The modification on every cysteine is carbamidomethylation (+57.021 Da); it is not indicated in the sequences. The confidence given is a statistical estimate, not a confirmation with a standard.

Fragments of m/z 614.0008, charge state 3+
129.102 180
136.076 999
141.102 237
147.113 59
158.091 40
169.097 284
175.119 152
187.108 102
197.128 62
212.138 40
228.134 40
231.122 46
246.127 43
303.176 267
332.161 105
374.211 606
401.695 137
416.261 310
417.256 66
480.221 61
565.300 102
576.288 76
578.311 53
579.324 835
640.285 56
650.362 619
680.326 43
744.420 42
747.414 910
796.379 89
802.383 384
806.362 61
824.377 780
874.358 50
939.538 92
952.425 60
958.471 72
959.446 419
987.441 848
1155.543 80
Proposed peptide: KHVLFGTVGVPEHTYR (fairly high, 90%)
Modifications: none
Elemental formula: C85H130N24O22
Theoretical neutral mass: 1838.9792 Da
Error: +0.8 ppm
Intensity explained: 21%
Bonds covered: 5 of 15
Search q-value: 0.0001
Protein match: Thy-1 membrane glycoprotein (THY1, P04216)
Residues: 60-75
Stretches of unproven order: K1-V8, P11-E12, H13-Y15
Peak identities:
136.08,imm Y
802.38,y6
175.12,y1
401.70,y6++
939.54,b9
576.29,y4
958.47,y8
158.09,y1-NH3

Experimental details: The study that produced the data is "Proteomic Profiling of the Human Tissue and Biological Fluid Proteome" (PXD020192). The sample comes from Homo sapiens. Recorded for this sample: material: medulla oblongata; clinical group: normal. Digestion: trypsin. Instrument: Q Exactive HF; fragmentation: HCD.